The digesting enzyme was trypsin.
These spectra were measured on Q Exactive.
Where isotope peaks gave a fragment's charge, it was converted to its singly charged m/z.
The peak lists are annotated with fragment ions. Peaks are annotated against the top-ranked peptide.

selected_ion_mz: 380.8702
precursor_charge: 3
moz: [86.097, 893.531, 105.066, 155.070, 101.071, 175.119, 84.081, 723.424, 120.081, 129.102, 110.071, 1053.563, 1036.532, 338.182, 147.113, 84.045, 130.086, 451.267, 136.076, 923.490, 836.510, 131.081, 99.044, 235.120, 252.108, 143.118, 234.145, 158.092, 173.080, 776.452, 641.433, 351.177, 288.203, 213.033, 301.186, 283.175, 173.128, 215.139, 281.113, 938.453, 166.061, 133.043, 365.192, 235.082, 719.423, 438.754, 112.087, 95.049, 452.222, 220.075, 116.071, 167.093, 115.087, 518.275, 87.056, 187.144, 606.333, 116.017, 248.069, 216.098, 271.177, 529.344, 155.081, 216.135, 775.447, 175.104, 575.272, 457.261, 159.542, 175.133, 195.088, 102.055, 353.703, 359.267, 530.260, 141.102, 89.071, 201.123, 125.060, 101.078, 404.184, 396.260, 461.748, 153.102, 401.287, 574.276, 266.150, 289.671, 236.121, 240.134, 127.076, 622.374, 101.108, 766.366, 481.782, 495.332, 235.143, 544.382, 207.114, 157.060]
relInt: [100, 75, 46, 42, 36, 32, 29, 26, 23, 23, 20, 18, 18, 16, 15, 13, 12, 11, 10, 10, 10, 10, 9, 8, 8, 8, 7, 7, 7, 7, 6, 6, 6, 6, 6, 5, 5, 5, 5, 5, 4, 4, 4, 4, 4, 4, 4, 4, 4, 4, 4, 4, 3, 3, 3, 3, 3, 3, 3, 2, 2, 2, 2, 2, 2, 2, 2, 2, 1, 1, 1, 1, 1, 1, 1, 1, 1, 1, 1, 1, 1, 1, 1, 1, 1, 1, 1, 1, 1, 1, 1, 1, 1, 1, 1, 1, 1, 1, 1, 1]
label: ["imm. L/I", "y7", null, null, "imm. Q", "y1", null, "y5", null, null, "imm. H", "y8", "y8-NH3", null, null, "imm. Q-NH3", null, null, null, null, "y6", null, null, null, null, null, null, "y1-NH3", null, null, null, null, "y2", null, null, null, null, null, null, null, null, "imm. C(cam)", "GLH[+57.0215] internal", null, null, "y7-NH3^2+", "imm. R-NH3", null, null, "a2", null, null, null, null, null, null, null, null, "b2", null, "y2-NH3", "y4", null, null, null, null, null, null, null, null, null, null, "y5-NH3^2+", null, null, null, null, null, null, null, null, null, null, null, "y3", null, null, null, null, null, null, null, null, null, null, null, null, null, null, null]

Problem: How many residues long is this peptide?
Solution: It contains 9 residues.

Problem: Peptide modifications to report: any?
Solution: Yes. To be listed: carbamidomethylation on C2 and carbamidomethylation on H5.

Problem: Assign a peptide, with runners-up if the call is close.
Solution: {"SC[+57.0215]GLH[+57.0215]QLLR": "90%"}

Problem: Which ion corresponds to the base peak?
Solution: The annotation at m/z 86.097 is imm. L/I, which stands for the immonium ion of leucine or isoleucine.

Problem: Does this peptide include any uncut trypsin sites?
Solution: No missed cleavages.